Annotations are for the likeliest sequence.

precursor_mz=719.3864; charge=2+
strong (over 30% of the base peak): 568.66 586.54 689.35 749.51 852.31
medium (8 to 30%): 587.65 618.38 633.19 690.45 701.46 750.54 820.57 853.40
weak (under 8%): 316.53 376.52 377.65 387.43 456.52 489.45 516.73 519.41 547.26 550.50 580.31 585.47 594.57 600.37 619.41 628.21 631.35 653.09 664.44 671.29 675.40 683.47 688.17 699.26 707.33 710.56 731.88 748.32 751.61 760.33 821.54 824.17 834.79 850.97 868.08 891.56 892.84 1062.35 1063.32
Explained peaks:
y_1+ 376.52
y_3+ 586.54
y_4+ 749.51
y_5+ 820.57
y_6+ 891.56
y_8++ 568.66
y_9++ 633.19
b_4+ 547.26
b_5+ 618.38
b_6+ 689.35
b_7+ 852.31
b_5-H2O+ 600.37
precursor-H2O++ 710.56
y_1+ isotope 377.65
y_3+ isotope 587.65
b_5+ isotope 619.41
b_6+ isotope 690.45
y_4+ isotope 750.54
y_5+ isotope 821.54
b_7+ isotope 853.40
Top hit: [Acetyl]-MEPFAAYPLK[TMT6plex] (prob. 0.99)
Mods: acetylation on the N-terminus and a TMT 6/10/11-plex tag on K10
Cleavages seen: 7 of 9
From protein: Probable glutathione peroxidase 8 (Gpx8, Q9D7B7)
Residues: 1-10
Precursor neutral mass: 1436.758 Da
Stretches of unproven order: P3-F4, P8-L9

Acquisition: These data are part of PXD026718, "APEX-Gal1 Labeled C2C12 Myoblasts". The sample was sourced from Mus musculus. Experimental condition: strain: C2C12; material: myoblast cells; treatment: APEX-galectin-1 proximity labeling; extract: streptavidin enrichment of biotinylated proteins. The protease used was trypsin. For these measurements the instrument was Orbitrap Fusion and fragmentation was done by CID. Expect fragment mass errors of up to 0.5 m/z.